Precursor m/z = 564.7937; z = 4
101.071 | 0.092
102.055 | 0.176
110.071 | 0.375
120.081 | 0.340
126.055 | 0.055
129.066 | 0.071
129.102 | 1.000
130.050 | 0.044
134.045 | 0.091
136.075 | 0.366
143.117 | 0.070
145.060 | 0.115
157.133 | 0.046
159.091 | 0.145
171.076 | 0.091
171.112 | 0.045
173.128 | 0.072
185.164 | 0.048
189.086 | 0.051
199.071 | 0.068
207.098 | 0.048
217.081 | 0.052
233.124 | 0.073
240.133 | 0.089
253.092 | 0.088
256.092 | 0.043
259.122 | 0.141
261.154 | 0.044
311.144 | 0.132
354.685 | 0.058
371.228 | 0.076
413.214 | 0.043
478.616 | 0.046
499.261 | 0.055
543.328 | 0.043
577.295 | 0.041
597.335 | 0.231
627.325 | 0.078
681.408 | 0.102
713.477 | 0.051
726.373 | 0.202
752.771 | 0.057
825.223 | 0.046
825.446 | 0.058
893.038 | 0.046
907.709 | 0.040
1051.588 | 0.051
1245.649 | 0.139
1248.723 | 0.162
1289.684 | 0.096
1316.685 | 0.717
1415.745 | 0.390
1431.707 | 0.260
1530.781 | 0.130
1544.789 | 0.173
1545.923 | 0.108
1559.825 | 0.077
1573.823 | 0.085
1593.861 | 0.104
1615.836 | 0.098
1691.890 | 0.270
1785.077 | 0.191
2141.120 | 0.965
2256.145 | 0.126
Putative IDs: {"DPKYRKWAWEAVEALEKH": 0.90}
Modified residues: none; Formula: C105H154N28O28; Explained intensity: 34%; Cleavages seen: 5 of 17; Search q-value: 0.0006; Protein: alpha-1,2-Mannosidase (MAN1A1, A0AAA9RSE0); Species: Bos taurus
Explained peaks:
101.071 | 0.092 ?
102.055 | 0.176 imm E
110.071 | 0.375 imm H
120.081 | 0.340 ?
126.055 | 0.055 ?
129.066 | 0.071 ?
129.102 | 1.000 ?
130.050 | 0.044 ?
134.045 | 0.091 ?
136.075 | 0.366 imm Y
143.117 | 0.070 ?
145.060 | 0.115 ?
157.133 | 0.046 ?
159.091 | 0.145 imm W
171.076 | 0.091 ?
171.112 | 0.045 ?
173.128 | 0.072 ?
185.164 | 0.048 ?
189.086 | 0.051 ?
199.071 | 0.068 ?
207.098 | 0.048 ?
217.081 | 0.052 ?
233.124 | 0.073 ?
240.133 | 0.089 ?
253.092 | 0.088 ?
256.092 | 0.043 ?
259.122 | 0.141 ?
261.154 | 0.044 ?
311.144 | 0.132 ?
354.685 | 0.058 y(6)-H2O^2
371.228 | 0.076 internal LEK
413.214 | 0.043 y(3)
478.616 | 0.046 ?
499.261 | 0.055 ?
543.328 | 0.043 ?
577.295 | 0.041 ?
597.335 | 0.231 y(5)
627.325 | 0.078 ?
681.408 | 0.102 ?
713.477 | 0.051 ?
726.373 | 0.202 y(6)
752.771 | 0.057 ?
825.223 | 0.046 ?
825.446 | 0.058 y(7)
893.038 | 0.046 ?
907.709 | 0.040 ?
1051.588 | 0.051 ?
1245.649 | 0.139 ?
1248.723 | 0.162 ?
1289.684 | 0.096 ?
1316.685 | 0.717 ?
1415.745 | 0.390 ?
1431.707 | 0.260 b(11)
1530.781 | 0.130 b(12)
1544.789 | 0.173 ?
1545.923 | 0.108 ?
1559.825 | 0.077 ?
1573.823 | 0.085 ?
1593.861 | 0.104 ?
1615.836 | 0.098 ?
1691.890 | 0.270 ?
1785.077 | 0.191 ?
2141.120 | 0.965 y(17)
2256.145 | 0.126 parent

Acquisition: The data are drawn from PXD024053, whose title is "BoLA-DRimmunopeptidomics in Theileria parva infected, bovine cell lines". Source species: Bos taurus. The samples were not digested with a protease.